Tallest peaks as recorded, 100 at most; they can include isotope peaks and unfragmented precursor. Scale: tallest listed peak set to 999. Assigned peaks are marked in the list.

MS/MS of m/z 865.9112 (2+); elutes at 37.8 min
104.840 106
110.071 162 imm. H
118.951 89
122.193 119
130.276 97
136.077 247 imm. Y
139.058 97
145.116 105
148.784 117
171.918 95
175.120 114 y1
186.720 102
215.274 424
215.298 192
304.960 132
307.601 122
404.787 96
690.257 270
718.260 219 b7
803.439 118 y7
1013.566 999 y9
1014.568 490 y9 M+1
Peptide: GGYMDGHPLTVAEVER [60%]

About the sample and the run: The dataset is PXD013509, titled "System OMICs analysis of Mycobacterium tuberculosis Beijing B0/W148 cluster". The analysed material came from Mycobacterium tuberculosis. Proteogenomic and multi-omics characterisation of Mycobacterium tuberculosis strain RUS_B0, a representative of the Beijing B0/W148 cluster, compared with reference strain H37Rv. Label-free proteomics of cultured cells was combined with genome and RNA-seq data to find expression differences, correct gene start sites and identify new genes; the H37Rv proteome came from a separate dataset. Sample details: material: cells; medium: Middlebrook 7H9 with OADC; extract: whole-cell lysate, in-gel trypsin digest. Cleaved with trypsin. The instrument used was Q Exactive.